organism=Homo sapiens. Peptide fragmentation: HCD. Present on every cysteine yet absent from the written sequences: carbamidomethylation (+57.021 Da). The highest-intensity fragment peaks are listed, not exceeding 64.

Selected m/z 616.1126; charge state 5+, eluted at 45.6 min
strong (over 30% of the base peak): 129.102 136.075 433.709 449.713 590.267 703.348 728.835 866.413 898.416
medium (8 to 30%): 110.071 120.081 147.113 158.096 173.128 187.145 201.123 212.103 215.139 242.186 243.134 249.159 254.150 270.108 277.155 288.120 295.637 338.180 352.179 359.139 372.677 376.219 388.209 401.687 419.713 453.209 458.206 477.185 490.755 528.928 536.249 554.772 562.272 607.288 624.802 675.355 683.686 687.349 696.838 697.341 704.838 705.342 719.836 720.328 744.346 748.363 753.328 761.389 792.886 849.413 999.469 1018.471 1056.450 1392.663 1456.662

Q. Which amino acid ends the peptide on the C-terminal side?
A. It is lysine (K).

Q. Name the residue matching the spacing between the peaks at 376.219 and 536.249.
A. The peaks are 160.030 apart, matching cysteine (C) with carbamidomethylation with residue mass 160.031.

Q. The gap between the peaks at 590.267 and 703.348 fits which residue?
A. Difference 113.081, in line with leucine or isoleucine (L/I) (residue mass 113.084).

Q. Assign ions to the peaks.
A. 110.071 H immonium, 129.102 y1-H2O, 136.075 Y immonium, 147.113 y1, 173.128 a2, 187.145 internal-TL-CO, 201.123 b2, 212.103 internal-PN, 215.139 internal-TL, 242.186 internal-LK, 243.134 internal-LE, 249.159 internal-IY-CO, 270.108 internal-EGT-H2O, 277.155 internal-IY, 288.120 internal-EGT, 295.637 b5(2+), 352.179 b6(2+), 359.139 internal-PNM[+15.9949], 372.677 y6(2+), 376.219 y3, 388.209 internal-HHI, 433.709 b7(2+), 449.713 y8(2+), 453.209 b4, 458.206 internal-PNM[+15.9949]V, 477.185 internal-SDHH, 528.928 y14(3+), 536.249 y4, 554.772 b9(2+), 562.272 a5, 590.267 b5, 607.288 y5, 624.802 b11-H2O(2+), 675.355 a6, 696.838 y13-CH4SO(2+), 697.341 y13-CH4SO(2+) M+1, 703.348 b6, 719.836 y13-H2O(2+), 720.328 y13-NH3(2+), 728.835 y13(2+), 744.346 y6, 792.886 y14(2+), 866.413 b7, 898.416 y8, 999.469 y9, 1392.663 b25-H2O(2+), 1456.662 y13

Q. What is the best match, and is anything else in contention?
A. LSDHHIYLEGTLLKPNM[+15.9949]VTPGHACTQK, confident, 99%

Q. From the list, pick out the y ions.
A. y1, y3, y4, y5, y6, y8, y9, y13 and y14.

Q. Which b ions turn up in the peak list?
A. b2, b4, b5, b6, b7 and b9.